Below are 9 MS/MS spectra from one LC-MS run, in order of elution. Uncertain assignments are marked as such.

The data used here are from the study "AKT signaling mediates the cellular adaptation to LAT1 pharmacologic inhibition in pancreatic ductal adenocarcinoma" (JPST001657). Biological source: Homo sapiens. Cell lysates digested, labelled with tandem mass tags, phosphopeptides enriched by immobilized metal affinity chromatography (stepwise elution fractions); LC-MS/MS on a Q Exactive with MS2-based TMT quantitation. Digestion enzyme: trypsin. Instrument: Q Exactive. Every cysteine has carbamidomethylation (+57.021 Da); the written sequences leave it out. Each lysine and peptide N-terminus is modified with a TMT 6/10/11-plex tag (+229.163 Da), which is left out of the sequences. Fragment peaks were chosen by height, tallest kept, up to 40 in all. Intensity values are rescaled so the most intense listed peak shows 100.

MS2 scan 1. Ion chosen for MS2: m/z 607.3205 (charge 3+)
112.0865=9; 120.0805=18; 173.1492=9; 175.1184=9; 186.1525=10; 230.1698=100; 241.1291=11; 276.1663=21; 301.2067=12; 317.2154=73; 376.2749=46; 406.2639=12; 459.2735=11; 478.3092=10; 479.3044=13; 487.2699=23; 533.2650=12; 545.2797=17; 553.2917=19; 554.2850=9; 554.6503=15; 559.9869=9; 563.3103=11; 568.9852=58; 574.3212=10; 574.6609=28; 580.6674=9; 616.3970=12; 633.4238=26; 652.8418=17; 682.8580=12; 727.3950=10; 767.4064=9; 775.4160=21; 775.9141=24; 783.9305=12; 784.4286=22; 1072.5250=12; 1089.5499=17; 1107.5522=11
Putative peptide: AGETRFT[Phospho]DTRK (medium, 65%) or AGET[Phospho]RFTDTRK (very low, 25%)
Too few site-determining ions to place the modification firmly.
Taxon: Homo sapiens
Observed mass: 1818.940 Da
Labelled peaks for the leading candidate: 376.2749 is y1, 633.4238 is y3, 317.2154 is y3(2+), 301.2067 is b1, 487.2699 is b3, 616.3970 is y3-17, 727.3950 is b5-17, 1089.5499 is b8-98, 545.2797 is b8-98(2+), 459.2735 is a3, 574.6609 is precursor-98(3+), 112.0865 is immonium R-17, 120.0805 is immonium F, 230.1698 is tag ion

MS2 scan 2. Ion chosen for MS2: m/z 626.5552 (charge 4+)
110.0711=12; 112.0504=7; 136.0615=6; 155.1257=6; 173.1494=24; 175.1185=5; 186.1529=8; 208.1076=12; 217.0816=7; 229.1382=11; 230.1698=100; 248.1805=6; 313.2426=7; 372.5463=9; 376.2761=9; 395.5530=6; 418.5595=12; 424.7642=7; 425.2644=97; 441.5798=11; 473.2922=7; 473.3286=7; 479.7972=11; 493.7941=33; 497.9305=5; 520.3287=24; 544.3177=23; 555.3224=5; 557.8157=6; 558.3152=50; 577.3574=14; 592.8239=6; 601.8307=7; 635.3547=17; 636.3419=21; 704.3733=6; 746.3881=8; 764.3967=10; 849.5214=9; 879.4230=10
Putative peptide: KFDHESS[Phospho]PGTDEDKSG (fairly high, 85%) or KFDHES[Phospho]SPGTDEDKSG (very low, 10%)
Too few site-determining ions to place the modification firmly.
Calculated monoisotopic mass: 2502.1884 Da
Taxon: Homo sapiens
Observed mass: 2502.192 Da
Stretches of unproven order: K1-D3, S7-T10, K14-G16
Labelled peaks for the leading candidate: 520.3287 is y3, 635.3547 is y4, 764.3967 is y5, 879.4230 is y6, 849.5214 is b3, 425.2644 is b3(2+), 493.7941 is b4(2+), 558.3152 is b5(2+), 372.5463 is b5(3+), 601.8307 is b6(2+), 746.3881 is y5-18, 592.8239 is b6-18(2+), 636.3419 is b7-98(2+), 217.0816 is internal ES, 473.2922 is internal DK, 110.0711 is immonium H, 230.1698 is tag ion

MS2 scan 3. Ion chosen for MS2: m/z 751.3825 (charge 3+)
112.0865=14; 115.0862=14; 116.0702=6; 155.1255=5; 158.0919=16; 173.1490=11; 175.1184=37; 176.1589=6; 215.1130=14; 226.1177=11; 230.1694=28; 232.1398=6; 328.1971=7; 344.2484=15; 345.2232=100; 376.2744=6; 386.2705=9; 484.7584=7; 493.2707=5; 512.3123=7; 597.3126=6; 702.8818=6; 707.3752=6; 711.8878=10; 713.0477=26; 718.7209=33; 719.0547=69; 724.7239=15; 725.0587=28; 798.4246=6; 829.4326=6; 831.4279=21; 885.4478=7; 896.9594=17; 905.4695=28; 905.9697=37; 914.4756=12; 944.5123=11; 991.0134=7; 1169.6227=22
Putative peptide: RGS[Phospho]STERPQLGSQVDLGR (low, 50%) or RGSS[Phospho]TERPQLGSQVDLGR (very low, 30%) or RGSST[Phospho]ERPQLGSQVDLGR (very low, 15%)
Too few site-determining ions to place the modification firmly.
Taxon: Homo sapiens
Observed mass: 2251.126 Da
Labelled peaks for the leading candidate: 175.1184 is y1, 232.1398 is y2, 345.2232 is y3, 831.4279 is y8, 944.5123 is y9, 1169.6227 is y11, 386.2705 is b1, 158.0919 is y1-17, 215.1130 is y2-17, 328.1971 is y3-17, 512.3123 is b3-98, 829.4326 is b6-98, 493.2707 is b7-98(2+), 798.4246 is b13-98(2+), 905.4695 is b15-98(2+), 718.7209 is precursor-98(3+), 226.1177 is internal PQ, 112.0865 is immonium R-17, 230.1694 is tag ion, 719.0547 is precursor-98(3+) iso1, 905.9697 is b15-98(2+) iso1

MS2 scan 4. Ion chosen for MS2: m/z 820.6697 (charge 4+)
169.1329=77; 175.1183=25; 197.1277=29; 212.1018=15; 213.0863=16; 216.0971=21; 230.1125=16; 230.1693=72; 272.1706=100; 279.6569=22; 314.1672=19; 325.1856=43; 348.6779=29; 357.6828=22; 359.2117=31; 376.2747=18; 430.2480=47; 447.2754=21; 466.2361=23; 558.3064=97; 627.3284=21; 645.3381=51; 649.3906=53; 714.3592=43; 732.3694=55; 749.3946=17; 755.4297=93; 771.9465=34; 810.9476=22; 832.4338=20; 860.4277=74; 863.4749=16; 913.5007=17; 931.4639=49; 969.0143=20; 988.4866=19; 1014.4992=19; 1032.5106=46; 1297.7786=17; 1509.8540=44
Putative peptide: EAQSSQATPVQTSQPDSSNIVKVS[Phospho]PR (medium, 65%) or EAQSSQATPVQTSQPDS[Phospho]SNIVKVSPR (very low, 20%) or EAQSSQATPVQTSQPDSS[Phospho]NIVKVSPR (very low, 15%)
Too few site-determining ions to place the modification firmly.
Taxon: Homo sapiens
Observed mass: 3278.650 Da
Labelled peaks for the leading candidate: 175.1183 is y1, 272.1706 is y2, 359.2117 is b1, 430.2480 is b2, 558.3064 is b3, 645.3381 is b4, 732.3694 is b5, 860.4277 is b6, 931.4639 is b7, 1032.5106 is b8, 1297.7786 is y10-98, 649.3906 is y10-98(2+), 1509.8540 is y12-98, 755.4297 is y12-98(2+), 913.5007 is y15-98(2+), 627.3284 is b4-18, 714.3592 is b5-18, 1014.4992 is b8-18, 832.4338 is a6, 169.1329 is internal PV-28, 197.1277 is internal PV, 212.1018 is internal QT-18, 213.0863 is internal PD, 216.0971 is internal QS, 230.1125 is internal QT, 325.1856 is internal PVQ, 230.1693 is tag ion

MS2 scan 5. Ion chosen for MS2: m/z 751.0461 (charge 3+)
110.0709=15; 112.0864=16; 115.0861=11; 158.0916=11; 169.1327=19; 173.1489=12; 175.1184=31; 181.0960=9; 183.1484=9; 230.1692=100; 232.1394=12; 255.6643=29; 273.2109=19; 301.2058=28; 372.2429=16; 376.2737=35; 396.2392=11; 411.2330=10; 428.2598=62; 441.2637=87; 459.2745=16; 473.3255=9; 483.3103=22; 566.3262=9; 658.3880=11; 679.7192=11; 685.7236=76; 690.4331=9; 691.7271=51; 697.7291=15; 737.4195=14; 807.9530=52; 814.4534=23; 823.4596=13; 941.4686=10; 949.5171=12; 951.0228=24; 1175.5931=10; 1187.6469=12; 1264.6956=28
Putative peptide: AAS[Phospho]PPRPLLSNASAT[Phospho]PVGR (fairly high, 90%) or AAS[Phospho]PPRPLLSNAS[Phospho]ATPVGR (very low, 5%)
Too few site-determining ions to place the modification firmly.
Calculated monoisotopic mass: 2250.1126 Da
Taxon: Homo sapiens
Observed mass: 2250.116 Da
Stretches of unproven order: S3-T15, P16-V17
Labelled peaks for the leading candidate: 175.1184 is y1, 232.1394 is y2, 428.2598 is y4, 301.2058 is b1, 372.2429 is b2, 158.0916 is y1-17, 411.2330 is y4-17, 941.4686 is y10-98, 1264.6956 is y13-98, 807.9530 is y16-98(2+), 441.2637 is b3-98, 396.2392 is b6-98(2+), 658.3880 is b11-98(2+), 737.4195 is b13-98(2+), 273.2109 is a1, 112.0864 is immonium R-17, 230.1692 is tag ion

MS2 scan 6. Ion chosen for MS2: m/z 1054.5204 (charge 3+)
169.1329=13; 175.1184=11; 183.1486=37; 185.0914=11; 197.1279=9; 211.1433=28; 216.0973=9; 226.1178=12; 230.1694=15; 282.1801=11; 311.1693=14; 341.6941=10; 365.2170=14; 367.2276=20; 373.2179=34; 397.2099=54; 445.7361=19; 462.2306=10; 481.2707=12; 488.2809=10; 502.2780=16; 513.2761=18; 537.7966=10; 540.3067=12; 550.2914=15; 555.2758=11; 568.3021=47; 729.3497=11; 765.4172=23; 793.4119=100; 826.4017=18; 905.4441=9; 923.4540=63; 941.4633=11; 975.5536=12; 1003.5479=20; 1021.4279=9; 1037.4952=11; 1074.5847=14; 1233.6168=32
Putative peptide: HGGSPQPLATTPLSQEPVNPPSEAS[Phospho]PTR (high, 98%)
Calculated monoisotopic mass: 3160.5393 Da
Taxon: Homo sapiens
Observed mass: 3160.539 Da
Stretches of unproven order: P5-Q6, T10-N19, P20-S25, P26-T27
Labelled peaks: 175.1184 is y1, 373.2179 is y3, 1021.4279 is y9, 367.2276 is b1, 481.2707 is b3, 568.3021 is b4, 793.4119 is b6, 397.2099 is b6(2+), 445.7361 is b7(2+), 1003.5479 is b8, 502.2780 is b8(2+), 1074.5847 is b9, 537.7966 is b9(2+), 513.2761 is y5-98, 729.3497 is y7-98, 826.4017 is y8-98, 923.4540 is y9-98, 462.2306 is y9-98(2+), 1037.4952 is y10-98, 1233.6168 is y12-98, 550.2914 is b4-18, 540.3067 is a4, 765.4172 is a6, 975.5536 is a8, 169.1329 is internal PV-28, 183.1486 is internal PL-28, 185.0914 is internal SP, 197.1279 is internal PV, 211.1433 is internal PL, 216.0973 is internal SQ, 226.1178 is internal PQ, 282.1801 is internal PLA, 311.1693 is internal PVN, 555.2758 is internal PLSQE, 230.1694 is tag ion

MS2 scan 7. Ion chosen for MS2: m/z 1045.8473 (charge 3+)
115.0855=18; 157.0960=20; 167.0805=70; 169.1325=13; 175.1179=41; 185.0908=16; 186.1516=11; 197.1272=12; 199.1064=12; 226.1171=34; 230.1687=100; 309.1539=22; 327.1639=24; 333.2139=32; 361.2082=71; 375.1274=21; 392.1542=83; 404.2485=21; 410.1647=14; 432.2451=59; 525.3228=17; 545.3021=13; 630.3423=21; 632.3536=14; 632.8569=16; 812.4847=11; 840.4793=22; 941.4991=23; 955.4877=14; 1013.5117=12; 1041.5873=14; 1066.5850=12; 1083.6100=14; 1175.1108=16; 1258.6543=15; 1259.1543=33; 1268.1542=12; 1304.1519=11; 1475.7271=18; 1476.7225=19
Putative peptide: MAPTPIPTRS[Phospho]PSDSSTASTPVAEQIER (medium, 75%) or MAPTPIPT[Phospho]RSPSDSSTASTPVAEQIER (very low, 10%) or none of these (very low, 15%)
Too few site-determining ions to place the modification firmly.
Taxon: Homo sapiens
Observed mass: 3134.520 Da
Labelled peaks for the leading candidate: 175.1179 is y1, 545.3021 is y4, 941.4991 is y8, 1475.7271 is y14, 361.2082 is b1, 432.2451 is b2, 630.3423 is b4, 840.4793 is b6, 632.3536 is b10-98(2+), 333.2139 is a1, 404.2485 is a2, 812.4847 is a6, 230.1687 is tag ion, 632.8569 is b10-98(2+) iso1, 1476.7225 is y14 iso1

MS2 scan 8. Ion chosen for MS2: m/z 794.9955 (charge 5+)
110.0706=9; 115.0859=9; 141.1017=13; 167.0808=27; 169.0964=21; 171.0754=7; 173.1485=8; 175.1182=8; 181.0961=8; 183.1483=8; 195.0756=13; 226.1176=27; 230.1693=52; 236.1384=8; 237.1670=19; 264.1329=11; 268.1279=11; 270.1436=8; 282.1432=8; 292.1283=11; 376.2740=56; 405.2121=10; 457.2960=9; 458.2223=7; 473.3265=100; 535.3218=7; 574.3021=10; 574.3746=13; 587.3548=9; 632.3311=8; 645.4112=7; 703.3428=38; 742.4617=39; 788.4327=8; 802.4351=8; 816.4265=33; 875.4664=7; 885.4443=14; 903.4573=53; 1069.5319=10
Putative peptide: SQEELSPS[Phospho]PPLLNPSTPQSTESQPTTGEPATPK (medium, 75%) or none of these (very low, 25%)
Observed mass: 3969.941 Da
Labelled peaks: 376.2740 is y1, 473.3265 is y2, 237.1670 is y2(2+), 574.3746 is y3, 645.4112 is y4, 742.4617 is y5, 574.3021 is b3, 703.3428 is b4, 816.4265 is b5, 903.4573 is b6, 885.4443 is b6-18, 1069.5319 is b8-98, 788.4327 is a5, 875.4664 is a6, 141.1017 is internal PA-28, 169.0964 is internal PA, 226.1176 is internal PQ, 270.1436 is internal PAT, 535.3218 is internal PPLLN, 230.1693 is tag ion

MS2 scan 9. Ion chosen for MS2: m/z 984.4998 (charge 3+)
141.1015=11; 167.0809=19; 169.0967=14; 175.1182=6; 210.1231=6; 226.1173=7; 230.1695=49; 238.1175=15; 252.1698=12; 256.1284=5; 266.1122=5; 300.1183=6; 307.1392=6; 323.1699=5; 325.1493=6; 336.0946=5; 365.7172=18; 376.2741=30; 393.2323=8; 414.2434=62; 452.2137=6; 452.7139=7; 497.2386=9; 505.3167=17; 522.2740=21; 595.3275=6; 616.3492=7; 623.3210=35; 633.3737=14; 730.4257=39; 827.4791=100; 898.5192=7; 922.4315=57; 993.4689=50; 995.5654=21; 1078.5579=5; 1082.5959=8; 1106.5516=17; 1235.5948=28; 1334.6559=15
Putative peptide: YETPSDAIEVIS[Phospho]PASSPAPPQEK (medium, 65%) or YETPSDAIEVISPAS[Phospho]SPAPPQEK (very low, 15%) or YETPSDAIEVISPASS[Phospho]PAPPQEK (very low, 10%)
Too few site-determining ions to place the modification firmly.
Taxon: Homo sapiens
Observed mass: 2950.478 Da
Labelled peaks for the leading candidate: 376.2741 is y1, 505.3167 is y2, 633.3737 is y3, 730.4257 is y4, 365.7172 is y4(2+), 827.4791 is y5, 414.2434 is y5(2+), 898.5192 is y6, 995.5654 is y7, 1082.5959 is y8, 393.2323 is b1, 522.2740 is b2, 623.3210 is b3, 922.4315 is b6, 993.4689 is b7, 1106.5516 is b8, 1235.5948 is b9, 1334.6559 is b10, 616.3492 is y3-17, 595.3275 is a3, 1078.5579 is a8, 141.1015 is internal PA-28, 169.0967 is internal PA, 226.1173 is internal PQ, 238.1175 is internal PAS-18, 256.1284 is internal PAS, 300.1183 is internal PSD, 323.1699 is internal PPQ, 336.0946 is internal S[Phospho]PA, 452.2137 is internal PPQE, 230.1695 is tag ion